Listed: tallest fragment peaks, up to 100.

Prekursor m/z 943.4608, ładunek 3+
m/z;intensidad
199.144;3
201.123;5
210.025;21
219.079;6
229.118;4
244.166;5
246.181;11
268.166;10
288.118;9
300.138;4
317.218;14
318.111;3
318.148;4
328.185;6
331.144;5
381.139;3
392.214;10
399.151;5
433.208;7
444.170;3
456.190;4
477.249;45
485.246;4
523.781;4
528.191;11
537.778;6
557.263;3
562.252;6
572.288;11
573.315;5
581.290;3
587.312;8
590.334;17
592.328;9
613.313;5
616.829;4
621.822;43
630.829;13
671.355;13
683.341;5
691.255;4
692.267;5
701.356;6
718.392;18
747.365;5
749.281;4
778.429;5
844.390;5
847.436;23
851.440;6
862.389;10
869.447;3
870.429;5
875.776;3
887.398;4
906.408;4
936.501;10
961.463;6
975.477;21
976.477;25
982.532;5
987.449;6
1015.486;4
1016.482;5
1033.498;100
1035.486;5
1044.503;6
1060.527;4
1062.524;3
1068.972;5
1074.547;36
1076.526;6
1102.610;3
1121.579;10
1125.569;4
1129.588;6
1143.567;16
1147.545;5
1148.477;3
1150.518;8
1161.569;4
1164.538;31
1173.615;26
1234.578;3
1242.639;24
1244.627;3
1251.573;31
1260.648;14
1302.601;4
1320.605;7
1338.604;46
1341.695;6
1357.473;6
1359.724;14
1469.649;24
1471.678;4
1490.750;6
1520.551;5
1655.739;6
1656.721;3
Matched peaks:
  246.181 y2
  317.218 y3
  477.249 y4
  590.334 y5
  718.392 y6
  847.436 y7
  976.477 y8
  1033.498 y9
  1164.538 y10
  1251.573 y11
  1338.604 y12
  1469.649 y13
  1655.739 y15
  433.208 b4
  562.252 b5
  747.365 b7
  862.389 b8
  975.477 b9
  1074.547 b10
  537.778 b10(2+)
  1173.615 b11
  587.312 b11(2+)
  1260.648 b12
  630.829 b12(2+)
  1359.724 b13
  1490.750 b14
  1015.486 y9-H2O
  844.390 b8-H2O
  1242.639 b12-H2O
  621.822 b12-H2O(2+)
  1341.695 b13-H2O
  671.355 b13-H2O(2+)
  199.144 internal VV
  201.123 internal DI-CO
  219.079 internal MS
  229.118 internal DI
  300.138 internal SVM-H2O
  318.111 internal MGE
  318.148 internal SVM
  328.185 internal DIV
  331.144 internal C[+57.0215]AV
  444.170 internal GEEQ
  1016.482 y9-H2O+i
Possible identities:
1. LGFDEGKDIVVSVMSSMGEEQIC[+57.0215]AVK: 0.90
Formula: C120H198N30O42S3 | Calculated mass: 2827.3442 Da | Matched intensity: 68% | Cleavages seen: 20 of 25 | Observed mass: 2827.361 Da | Residues the ladder does not order: L1-D4, G6-K7, V25-K26

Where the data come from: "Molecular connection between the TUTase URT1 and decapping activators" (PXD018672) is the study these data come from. The sample was sourced from Arabidopsis thaliana. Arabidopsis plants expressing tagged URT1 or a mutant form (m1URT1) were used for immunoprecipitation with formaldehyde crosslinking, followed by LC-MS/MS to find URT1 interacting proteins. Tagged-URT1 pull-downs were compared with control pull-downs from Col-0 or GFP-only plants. The protein sample was treated with trypsin for digestion.